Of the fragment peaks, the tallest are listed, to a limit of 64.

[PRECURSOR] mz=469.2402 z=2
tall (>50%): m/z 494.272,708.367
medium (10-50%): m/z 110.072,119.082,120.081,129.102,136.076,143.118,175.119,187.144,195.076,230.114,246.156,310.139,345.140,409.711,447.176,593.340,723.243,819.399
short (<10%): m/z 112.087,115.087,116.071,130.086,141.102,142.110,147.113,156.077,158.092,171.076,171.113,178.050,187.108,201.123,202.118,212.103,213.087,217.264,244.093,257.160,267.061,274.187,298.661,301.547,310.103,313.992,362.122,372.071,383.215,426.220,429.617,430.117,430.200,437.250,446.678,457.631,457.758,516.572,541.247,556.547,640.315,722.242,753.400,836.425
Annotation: 175.119 -> y1 +R, 274.187 -> y2 +V, 437.250 -> y3 +Y, 494.272 -> y4 +G, 593.340 -> y5 +V, 708.367 -> y6 +D, 836.425 -> y7 +Q, 230.114 -> b2 +TQ, 345.140 -> b3 +D, 158.092 -> y1-NH3, 257.160 -> y2-NH3, 819.399 -> y7-NH3, 409.711 -> y7-H2O 2+, 212.103 -> b2-H2O, 213.087 -> b2-NH3, 202.118 -> a2, 244.093 -> int(QD), 112.087 -> imm(R-NH3), 136.076 -> imm(Y)
What it could be: {"TQDVGYVR": "high, 99%"}
Mods: none
Error: -0.7 ppm
Share of listed intensity explained: 48%
Bonds covered: 7 of 7
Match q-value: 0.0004
Source protein: Uncharacterized conserved protein (A0A0F7SWA9)
Order not shown by the fragments: none

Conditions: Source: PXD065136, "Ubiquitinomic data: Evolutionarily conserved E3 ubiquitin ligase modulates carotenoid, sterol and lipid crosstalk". Sample species: Phaffia rhodozyma. Digestion was done with trypsin. Instrument and fragmentation method: Q Exactive HF-X, HCD.